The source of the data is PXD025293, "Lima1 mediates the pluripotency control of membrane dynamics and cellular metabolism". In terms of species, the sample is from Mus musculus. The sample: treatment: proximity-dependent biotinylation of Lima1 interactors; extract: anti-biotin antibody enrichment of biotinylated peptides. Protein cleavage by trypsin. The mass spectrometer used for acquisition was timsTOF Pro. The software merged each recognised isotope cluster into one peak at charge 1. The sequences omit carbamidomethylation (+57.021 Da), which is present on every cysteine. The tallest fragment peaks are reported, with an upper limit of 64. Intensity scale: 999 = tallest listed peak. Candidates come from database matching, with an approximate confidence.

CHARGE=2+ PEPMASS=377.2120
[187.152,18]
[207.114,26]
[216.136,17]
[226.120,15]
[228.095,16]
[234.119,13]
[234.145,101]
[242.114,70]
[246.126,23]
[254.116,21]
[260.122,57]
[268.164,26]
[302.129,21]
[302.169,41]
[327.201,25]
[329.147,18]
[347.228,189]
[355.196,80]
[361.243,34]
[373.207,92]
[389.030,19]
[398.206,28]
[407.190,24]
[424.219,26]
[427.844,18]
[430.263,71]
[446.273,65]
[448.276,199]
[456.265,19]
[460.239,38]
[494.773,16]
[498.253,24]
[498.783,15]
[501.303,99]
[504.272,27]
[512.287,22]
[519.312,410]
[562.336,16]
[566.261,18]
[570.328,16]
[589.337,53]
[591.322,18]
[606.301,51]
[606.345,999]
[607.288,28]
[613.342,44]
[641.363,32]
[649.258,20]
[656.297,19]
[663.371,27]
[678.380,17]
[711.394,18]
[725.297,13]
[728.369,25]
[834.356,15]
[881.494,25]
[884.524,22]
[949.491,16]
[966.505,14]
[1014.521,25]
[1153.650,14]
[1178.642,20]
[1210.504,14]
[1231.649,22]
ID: FSATLSK
Estimated probability: 0.99
Calculated monoisotopic mass: 752.4069 Da
Error: +3.4 ppm
Intensity explained: 66%
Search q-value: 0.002
Specificity: one end was not made by the enzyme
Order not fixed by the main ion series: S6-K7
Fragment annotation:
  234.145 y2
  347.228 y3
  448.276 y4
  519.312 y5
  606.345 y6
  407.190 b4
  216.136 y2-18
  430.263 y4-18
  501.303 y5-18
  207.114 a2
  242.114 internal SAT-18
  260.122 internal SAT
  302.169 internal TLS
  373.207 internal SATL